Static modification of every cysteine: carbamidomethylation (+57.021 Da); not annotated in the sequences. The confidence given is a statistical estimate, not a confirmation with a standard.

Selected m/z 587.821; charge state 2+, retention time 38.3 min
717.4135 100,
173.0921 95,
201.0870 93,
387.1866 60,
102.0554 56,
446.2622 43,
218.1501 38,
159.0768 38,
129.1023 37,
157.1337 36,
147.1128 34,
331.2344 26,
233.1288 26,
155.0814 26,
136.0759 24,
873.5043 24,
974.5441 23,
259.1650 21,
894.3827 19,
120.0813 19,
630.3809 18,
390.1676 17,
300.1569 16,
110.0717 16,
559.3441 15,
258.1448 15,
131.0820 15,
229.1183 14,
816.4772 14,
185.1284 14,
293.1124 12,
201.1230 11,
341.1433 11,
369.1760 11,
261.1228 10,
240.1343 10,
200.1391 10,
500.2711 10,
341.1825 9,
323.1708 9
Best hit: AETGVSALDIAK
Assignment confidence: 99%
Calculated monoisotopic mass: 1173.6241 Da
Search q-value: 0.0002
Source protein: Probable glycine dehydrogenase (decarboxylating) subunit 2 (gcvP2, S6A4C1)
Position in protein: 384-395
Annotation: 717.4135 y7 | 173.0921 a2 | 201.0870 b2 | 387.1866 internal-ETGV | 102.0554 imm(E) | 446.2622 y4 | 218.1501 y2 | 159.0768 internal-TG | 129.1023 y1-H2O | 157.1337 internal-AL-CO | 147.1128 y1 | 331.2344 y3 | 873.5043 y9 | 974.5441 y10 | 630.3809 y6 | 300.1569 internal-ALD | 559.3441 y5 | 258.1448 internal-TGV | 131.0820 internal-TG-CO | 229.1183 internal-LD | 816.4772 y8 | 185.1284 internal-AL | 201.1230 y2-NH3 | 341.1433 b4-H2O | 240.1343 internal-TGV-H2O | 200.1391 y2-H2O

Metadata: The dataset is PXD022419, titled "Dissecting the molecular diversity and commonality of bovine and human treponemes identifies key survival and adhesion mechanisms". Sample details: organism: Treponema pedis; material: cell pellet. Digestion: trypsin. The data come from Q Exactive.